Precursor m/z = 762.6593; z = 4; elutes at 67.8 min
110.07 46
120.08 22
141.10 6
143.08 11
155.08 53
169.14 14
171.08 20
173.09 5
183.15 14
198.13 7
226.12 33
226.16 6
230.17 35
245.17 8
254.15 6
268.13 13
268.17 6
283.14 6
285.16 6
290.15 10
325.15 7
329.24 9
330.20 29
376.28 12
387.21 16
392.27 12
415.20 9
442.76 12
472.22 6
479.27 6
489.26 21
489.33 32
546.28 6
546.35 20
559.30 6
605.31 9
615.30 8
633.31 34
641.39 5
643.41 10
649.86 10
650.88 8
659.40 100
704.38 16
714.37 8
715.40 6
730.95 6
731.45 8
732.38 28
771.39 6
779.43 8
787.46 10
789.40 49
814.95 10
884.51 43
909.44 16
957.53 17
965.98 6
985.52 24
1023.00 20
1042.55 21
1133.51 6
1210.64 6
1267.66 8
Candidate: (+229.16)-GSDGSVGPVGPAGPIGSAGPP(+15.99)GFPGAP(+15.99)GP(+15.99)K(+229.16), leaning, 65%
Observed mass: 3046.608 Da
Peaks accounted for:
110.07 46 ?
120.08 22 F immonium
141.10 6 ?
143.08 11 internal P(+15.99)G-CO
155.08 53 internal GP
169.14 14 ?
171.08 20 internal P(+15.99)G
173.09 5 ?
183.15 14 ?
198.13 7 ?
226.12 33 internal GPA
226.16 6 ?
230.17 35 tag ion
245.17 8 y_2++
254.15 6 internal VGP
268.13 13 internal GPP(+15.99)
268.17 6 internal GPI
283.14 6 internal GPAG
285.16 6 ?
290.15 10 ?
325.15 7 internal GPP(+15.99)G
329.24 9 ?
330.20 29 y_4++
376.28 12 y_1
387.21 16 ?
392.27 12 ?
415.20 9 internal PP(+15.99)GF
442.76 12 y_7++
472.22 6 internal P(+15.99)GFPG
479.27 6 internal PVGPAG
489.26 21 b_3
489.33 32 y_2
546.28 6 b_4
546.35 20 y_3
559.30 6 ?
605.31 9 a_5
615.30 8 b_5-H2O
633.31 34 b_5
641.39 5 y_4-H2O
643.41 10 ?
649.86 10 y_11++
650.88 8 ?
659.40 100 y_4
704.38 16 a_6
714.37 8 b_6-H2O
715.40 6 ?
730.95 6 ?
731.45 8 ?
732.38 28 b_6
771.39 6 b_7-H2O
779.43 8 ?
787.46 10 y_6
789.40 49 b_7
814.95 10 ?
884.51 43 y_7
909.44 16 ?
957.53 17 a_9
965.98 6 ?
985.52 24 b_9
1023.00 20 ?
1042.55 21 b_10
1133.51 6 ?
1210.64 6 b_12
1267.66 8 b_13

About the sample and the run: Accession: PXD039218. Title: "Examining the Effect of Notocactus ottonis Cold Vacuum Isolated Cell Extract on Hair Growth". Digestion was done with trypsin. How were the spectra acquired? On Q Exactive, using HCD.